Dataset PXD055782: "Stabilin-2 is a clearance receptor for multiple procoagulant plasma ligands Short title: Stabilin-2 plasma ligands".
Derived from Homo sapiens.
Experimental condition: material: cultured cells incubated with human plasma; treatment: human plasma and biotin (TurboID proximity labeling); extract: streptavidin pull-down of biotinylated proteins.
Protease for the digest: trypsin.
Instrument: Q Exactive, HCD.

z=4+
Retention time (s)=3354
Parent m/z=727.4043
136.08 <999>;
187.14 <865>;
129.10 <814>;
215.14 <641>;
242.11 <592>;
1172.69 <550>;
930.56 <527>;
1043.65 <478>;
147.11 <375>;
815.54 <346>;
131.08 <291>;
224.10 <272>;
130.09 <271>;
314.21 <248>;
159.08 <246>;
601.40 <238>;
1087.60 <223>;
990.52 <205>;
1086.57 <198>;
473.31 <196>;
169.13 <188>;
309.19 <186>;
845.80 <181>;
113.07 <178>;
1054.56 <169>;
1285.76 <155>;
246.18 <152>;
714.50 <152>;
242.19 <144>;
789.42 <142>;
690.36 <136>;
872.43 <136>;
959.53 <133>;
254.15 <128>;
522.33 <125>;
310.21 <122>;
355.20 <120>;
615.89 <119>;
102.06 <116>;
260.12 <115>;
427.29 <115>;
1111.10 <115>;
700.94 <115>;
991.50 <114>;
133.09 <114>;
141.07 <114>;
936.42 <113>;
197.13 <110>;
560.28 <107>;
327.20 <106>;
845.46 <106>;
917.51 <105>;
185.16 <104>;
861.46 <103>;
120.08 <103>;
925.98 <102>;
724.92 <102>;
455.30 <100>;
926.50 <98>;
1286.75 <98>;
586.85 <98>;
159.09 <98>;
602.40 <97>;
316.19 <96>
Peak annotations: 102.06 (immonium E), 129.10 (y_1-H2O), 130.09 (y_1-NH3), 131.08 (a_2), 136.08 (immonium Y), 141.07 (b_2-H2O), 147.11 (y_1), 159.08 (b_2), 187.14 (int TI-CO), 197.13 (int TI-H2O), 215.14 (int TI), 242.11 (b_3-H2O), 242.19 (int LK), 246.18 (y_2), 260.12 (b_3), 314.21 (int TLV), 316.19 (int TTI), 327.20 (int NLV), 355.20 (b_4-H2O), 427.29 (int ITLV), 455.30 (b_9-H2O++), 473.31 (y_4), 522.33 (y_9++), 586.85 (y_10++), 601.40 (y_5), 714.50 (y_6), 724.92 (y_12++), 815.54 (y_7), 845.46 (y_22+++), 845.80 (y_22+++ isotope), 861.46 (y_15++), 925.98 (y_16++), 930.56 (y_8), 990.52 (y_17++), 1043.65 (y_9), 1054.56 (y_18++), 1111.10 (y_19++), 1172.69 (y_10), 1285.76 (y_11)
Possible sequences: {"GTTITLVLKEEASDYLELDTIKNLVK": "very strong, 99%"}
Modifications: none
Formula: C130H220N30O44
Explained intensity: 76%
Cleavages seen: 19 of 25
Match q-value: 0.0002
Protein match: Endoplasmin (HSP90B1, P14625)
Taxon: Homo sapiens
Residues whose order the peaks leave open: G1-T2, T5-V7, A12-D14, N23-L24